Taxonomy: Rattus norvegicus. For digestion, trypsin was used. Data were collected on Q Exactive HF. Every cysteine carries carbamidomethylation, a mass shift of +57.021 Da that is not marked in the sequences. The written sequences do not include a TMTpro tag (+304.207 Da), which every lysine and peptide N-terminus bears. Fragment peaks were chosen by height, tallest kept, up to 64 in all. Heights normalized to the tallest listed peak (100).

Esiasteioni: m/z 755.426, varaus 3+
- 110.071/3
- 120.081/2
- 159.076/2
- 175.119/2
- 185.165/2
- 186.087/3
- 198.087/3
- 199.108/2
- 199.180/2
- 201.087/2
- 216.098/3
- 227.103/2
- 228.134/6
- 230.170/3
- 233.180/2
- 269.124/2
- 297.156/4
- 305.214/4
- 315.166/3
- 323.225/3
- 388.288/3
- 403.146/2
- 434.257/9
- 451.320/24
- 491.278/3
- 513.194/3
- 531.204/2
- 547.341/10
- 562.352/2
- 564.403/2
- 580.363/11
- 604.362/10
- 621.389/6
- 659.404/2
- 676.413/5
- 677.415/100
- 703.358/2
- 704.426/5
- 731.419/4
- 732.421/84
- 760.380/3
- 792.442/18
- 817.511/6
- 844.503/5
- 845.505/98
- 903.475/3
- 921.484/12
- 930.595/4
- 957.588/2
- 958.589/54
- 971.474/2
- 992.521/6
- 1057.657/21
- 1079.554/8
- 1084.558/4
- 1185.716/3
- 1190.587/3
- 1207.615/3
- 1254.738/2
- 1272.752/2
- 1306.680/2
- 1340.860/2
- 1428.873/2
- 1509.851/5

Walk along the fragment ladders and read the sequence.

Precursor record: m/z 755.426 | charge 3+ | neutral mass 2263.256 Da.

We read the y series from the C-terminus, starting from water plus a proton (19.018):
y1 451.320: +432.302 = K(+304.21)
y2 580.363: +129.043 = E
y3 677.415: +97.052 = P
y4 792.442: +115.027 = D
y5 921.484: +129.042 = E
y6 992.521: +71.037 = A
y7 1079.554: +87.033 = S
y8 1207.615: +128.061 = Q
y9 1306.680: +99.065 = V
Intact peptide (MH+) less the final y ion: 957.58 = residues left unassigned

b ladder, starting at 1.007 for a proton, read from the N-terminus:
b1 434.257: +433.250 = E with the terminal +304.21
b2 547.341: +113.084 = L/I
b3 604.362: +57.021 = G
b4 732.421: +128.059 = Q
b5 845.505: +113.084 = L/I
b6 958.589: +113.084 = L/I
b7 1057.657: +99.068 = V
b8 1185.716: +128.059 = Q
b9 1272.752: +87.036 = S

For the matched peptide, EIGQLIVQSAEDPEK, the calculated mass is 2263.256 Da. Caveat: nothing in these steps tells L from I.

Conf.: 0.99
Peaks accounted for:
159.076  internal SA
186.087  internal GQ
198.087  internal QS-18
199.108  internal PE-28
201.087  internal AE
216.098  internal QS
227.103  internal PE
228.134  internal VQ
297.156  internal VQS-18
305.214  whole tag
315.166  internal VQS
403.146  internal SAED
434.257  b1
451.320  y1
547.341  b2
562.352  y2-18
580.363  y2
604.362  b3
659.404  y3-18
677.415  y3
704.426  a4
732.421  b4
792.442  y4
817.511  a5
845.505  b5
903.475  y5-18
921.484  y5
930.595  a6
958.589  b6
992.521  y6
1057.657  b7
1079.554  y7
1185.716  b8
1190.587  y8-17
1207.615  y8
1254.738  b9-18
1272.752  b9
1306.680  y9